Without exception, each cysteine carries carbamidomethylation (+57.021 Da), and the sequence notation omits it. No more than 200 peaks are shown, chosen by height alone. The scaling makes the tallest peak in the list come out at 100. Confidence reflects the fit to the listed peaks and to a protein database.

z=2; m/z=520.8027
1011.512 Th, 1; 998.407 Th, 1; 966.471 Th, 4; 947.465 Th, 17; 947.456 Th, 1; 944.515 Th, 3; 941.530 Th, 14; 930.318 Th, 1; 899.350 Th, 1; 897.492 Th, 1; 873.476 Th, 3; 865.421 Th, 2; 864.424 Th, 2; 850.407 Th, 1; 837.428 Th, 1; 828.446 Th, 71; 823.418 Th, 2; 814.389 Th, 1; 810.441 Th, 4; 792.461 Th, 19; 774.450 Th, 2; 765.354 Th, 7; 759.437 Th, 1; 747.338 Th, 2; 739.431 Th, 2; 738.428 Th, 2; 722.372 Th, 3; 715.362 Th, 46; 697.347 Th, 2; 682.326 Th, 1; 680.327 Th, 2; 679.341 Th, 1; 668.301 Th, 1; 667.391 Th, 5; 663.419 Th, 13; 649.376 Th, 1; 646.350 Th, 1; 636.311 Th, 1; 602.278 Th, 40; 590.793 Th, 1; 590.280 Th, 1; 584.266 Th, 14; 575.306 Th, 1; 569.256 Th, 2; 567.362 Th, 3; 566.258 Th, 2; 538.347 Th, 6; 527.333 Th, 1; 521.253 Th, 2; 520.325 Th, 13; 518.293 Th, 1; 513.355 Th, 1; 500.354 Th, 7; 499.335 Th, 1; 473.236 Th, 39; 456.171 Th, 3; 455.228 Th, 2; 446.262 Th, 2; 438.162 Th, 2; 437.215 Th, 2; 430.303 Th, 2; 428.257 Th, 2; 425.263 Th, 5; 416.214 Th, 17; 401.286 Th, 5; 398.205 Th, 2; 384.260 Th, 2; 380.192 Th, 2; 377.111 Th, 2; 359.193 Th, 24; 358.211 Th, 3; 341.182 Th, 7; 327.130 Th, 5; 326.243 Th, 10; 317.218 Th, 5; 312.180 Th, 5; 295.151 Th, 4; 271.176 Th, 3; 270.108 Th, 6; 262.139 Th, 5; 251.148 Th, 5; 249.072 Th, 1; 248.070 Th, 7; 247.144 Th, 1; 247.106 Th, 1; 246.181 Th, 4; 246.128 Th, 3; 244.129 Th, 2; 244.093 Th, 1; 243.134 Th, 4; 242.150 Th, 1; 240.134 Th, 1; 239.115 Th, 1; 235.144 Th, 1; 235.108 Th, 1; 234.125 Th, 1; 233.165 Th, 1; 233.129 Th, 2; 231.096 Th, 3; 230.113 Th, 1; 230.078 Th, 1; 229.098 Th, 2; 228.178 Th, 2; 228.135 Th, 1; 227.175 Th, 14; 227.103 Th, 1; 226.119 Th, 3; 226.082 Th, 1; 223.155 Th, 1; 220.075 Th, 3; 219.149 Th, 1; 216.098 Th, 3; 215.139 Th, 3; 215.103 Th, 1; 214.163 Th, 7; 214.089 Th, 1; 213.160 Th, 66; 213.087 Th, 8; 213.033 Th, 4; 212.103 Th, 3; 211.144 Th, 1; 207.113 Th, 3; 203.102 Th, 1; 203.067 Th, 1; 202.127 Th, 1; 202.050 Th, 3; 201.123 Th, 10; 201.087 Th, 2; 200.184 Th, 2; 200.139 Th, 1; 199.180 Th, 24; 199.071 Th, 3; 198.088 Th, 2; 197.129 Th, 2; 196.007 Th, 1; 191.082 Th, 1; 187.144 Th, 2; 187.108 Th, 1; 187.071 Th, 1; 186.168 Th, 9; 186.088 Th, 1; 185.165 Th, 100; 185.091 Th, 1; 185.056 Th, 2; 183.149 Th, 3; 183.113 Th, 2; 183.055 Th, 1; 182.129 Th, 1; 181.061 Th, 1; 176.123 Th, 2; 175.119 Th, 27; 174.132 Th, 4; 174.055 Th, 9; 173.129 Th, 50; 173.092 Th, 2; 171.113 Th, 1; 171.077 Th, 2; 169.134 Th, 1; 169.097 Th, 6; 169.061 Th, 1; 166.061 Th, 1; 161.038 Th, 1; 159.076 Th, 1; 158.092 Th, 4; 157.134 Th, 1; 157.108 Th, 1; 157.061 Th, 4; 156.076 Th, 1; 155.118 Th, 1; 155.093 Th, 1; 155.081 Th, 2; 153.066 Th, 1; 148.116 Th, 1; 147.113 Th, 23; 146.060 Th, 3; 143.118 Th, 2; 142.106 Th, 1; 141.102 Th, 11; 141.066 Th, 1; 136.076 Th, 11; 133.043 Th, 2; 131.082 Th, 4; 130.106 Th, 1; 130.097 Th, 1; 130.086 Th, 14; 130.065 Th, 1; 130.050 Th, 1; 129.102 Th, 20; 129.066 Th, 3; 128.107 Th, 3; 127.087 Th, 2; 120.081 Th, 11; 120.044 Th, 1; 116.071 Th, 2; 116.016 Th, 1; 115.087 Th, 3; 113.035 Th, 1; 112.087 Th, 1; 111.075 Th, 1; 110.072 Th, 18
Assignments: 147.113 (y1), 262.139 (y2), 359.193 (y3), 416.214 (y4), 473.236 (y5), 602.278 (y6), 715.362 (y7), 828.446 (y8), 941.530 (y9), 213.160 (b2), 326.243 (b3), 129.102 (y1-H2O), 130.086 (y1-NH3), 244.129 (y2-H2O), 341.182 (y3-H2O), 398.205 (y4-H2O), 455.228 (y5-H2O), 584.266 (y6-H2O), 697.347 (y7-H2O), 810.441 (y8-H2O), 185.165 (a2), 127.087 (internal GP-CO), 155.081 (internal GP), 159.076 (internal EG-CO), 169.061 (internal EG-H2O), 185.091 (internal PD-CO), 187.071 (internal EG), 199.180 (internal LL-CO), 212.103 (internal GGP), 213.087 (internal PD), 215.139 (internal LE-CO), 226.082 (internal EGG-H2O), 227.175 (internal LL), 243.134 (internal LE), 244.093 (internal EGG), 270.108 (internal GPD), 327.130 (internal GGPD), 148.116 (y1 M+1), 186.168 (a2 M+1), 200.184 (internal LL-CO M+1), 214.089 (internal PD M+1), 214.163 (b2 M+1), 228.178 (internal LL M+1)
Best candidate: VLLLEGGPDK, very strong
Modifications: none; Chemical formula: C47H81N11O15; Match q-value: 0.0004; Observed mass: 1039.591 Da; Order not fixed by the main ion series: none

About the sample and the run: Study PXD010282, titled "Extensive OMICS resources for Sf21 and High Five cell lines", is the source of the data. Species listed for the study: Spodoptera frugiperda and Trichoplusia ni. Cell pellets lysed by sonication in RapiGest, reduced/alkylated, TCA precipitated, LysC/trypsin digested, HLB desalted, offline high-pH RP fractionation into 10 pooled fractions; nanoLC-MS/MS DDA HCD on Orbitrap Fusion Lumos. Sample details: strain: Sf21; material: cells; extract: tryptic peptides, high pH reversed-phase prefractionated; method: MaxQuant Andromeda peak list, HCD FTMS. The protein sample was treated with trypsin for digestion. These are deconvoluted peaks, so an ion of higher charge, the precursor included, can appear at its 1+ m/z.